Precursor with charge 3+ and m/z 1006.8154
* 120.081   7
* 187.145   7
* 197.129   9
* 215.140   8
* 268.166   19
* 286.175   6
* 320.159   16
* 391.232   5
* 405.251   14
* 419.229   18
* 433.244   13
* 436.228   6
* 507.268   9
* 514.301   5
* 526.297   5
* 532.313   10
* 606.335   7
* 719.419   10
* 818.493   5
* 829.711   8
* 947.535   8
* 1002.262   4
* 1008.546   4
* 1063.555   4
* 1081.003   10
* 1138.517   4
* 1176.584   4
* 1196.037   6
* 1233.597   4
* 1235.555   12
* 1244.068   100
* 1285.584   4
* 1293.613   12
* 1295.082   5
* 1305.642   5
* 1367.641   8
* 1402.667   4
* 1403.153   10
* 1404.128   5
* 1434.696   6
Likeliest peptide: ITAFVPNDGC(cam)LNFIEENDEVLVAGFGR and a sodium ion in place of a proton (+21.982 Da), position not fixed by the fragments
Confidence: strong, 90%
Also possible: none found
Identified fragments:
* 120.081   7 "immonium F"
* 187.145   7 "a2"
* 197.129   9 "b2-H2O"
* 215.140   8 "b2"
* 268.166   19 "b3-H2O"
* 286.175   6 "b3"
* 320.159   16 "TAF internal"
* 391.232   5 "?"
* 405.251   14 "a4"
* 419.229   18 "TAFV internal"
* 433.244   13 "b4"
* 436.228   6 "y4"
* 507.268   9 "y5"
* 514.301   5 "b5-H2O"
* 526.297   5 "?"
* 532.313   10 "b5"
* 606.335   7 "y6"
* 719.419   10 "y7"
* 818.493   5 "y8"
* 829.711   8 "?"
* 947.535   8 "y9"
* 1002.262   4 "?"
* 1008.546   4 "?"
* 1063.555   4 "?"
* 1081.003   10 "?"
* 1138.517   4 "y20^2+"
* 1176.584   4 "y11"
* 1196.037   6 "?"
* 1233.597   4 "?"
* 1235.555   12 "y22-NH3^2+"
* 1244.068   100 "y22^2+"
* 1285.584   4 "?"
* 1293.613   12 "y23^2+"
* 1295.082   5 "?"
* 1305.642   5 "y12"
* 1367.641   8 "?"
* 1402.667   4 "y25^2+"
* 1403.153   10 "?"
* 1404.128   5 "?"
* 1434.696   6 "y13"

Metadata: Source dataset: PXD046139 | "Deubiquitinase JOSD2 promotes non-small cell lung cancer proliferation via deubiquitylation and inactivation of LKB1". Sampled organism(s): Homo sapiens. Sample details: material: cell lysate affinity pull-down. Enzyme used for proteolysis: trypsin. Fragmentation was carried out by HCD, with Q Exactive Plus as the instrument.